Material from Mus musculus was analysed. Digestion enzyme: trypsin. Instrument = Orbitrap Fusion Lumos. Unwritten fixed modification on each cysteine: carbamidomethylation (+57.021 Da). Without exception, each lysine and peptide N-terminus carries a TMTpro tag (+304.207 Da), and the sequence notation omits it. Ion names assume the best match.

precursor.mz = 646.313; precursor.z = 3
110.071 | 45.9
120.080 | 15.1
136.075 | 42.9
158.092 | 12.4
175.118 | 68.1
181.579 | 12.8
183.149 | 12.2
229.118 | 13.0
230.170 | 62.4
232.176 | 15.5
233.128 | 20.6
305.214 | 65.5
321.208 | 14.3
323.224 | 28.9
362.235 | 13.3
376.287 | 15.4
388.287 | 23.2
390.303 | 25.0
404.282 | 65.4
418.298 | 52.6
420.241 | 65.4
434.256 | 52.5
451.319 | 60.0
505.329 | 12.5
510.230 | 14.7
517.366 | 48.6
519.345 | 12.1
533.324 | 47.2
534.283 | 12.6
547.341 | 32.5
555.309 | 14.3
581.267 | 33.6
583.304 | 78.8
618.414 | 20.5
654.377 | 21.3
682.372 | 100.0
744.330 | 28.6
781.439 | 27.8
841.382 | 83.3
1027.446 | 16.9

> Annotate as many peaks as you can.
{"imm Y": 136.08, "y1-17": 158.09, "y1": 175.12, "int. VE": 229.12, "whole tag": 305.21, "b1": 420.24, "y4": 510.23, "a2": 555.31, "y5": 581.27, "b2": 583.30, "a3": 654.38, "b3": 682.37, "y6": 744.33, "b4": 781.44, "y7": 841.38, "y9": 1027.45}

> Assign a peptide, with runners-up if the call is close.
DYVVEGEPYAGYDR, high

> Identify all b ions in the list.
b1, b2, b3 and b4.

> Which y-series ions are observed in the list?
y1, y4, y5, y6, y7 and y9.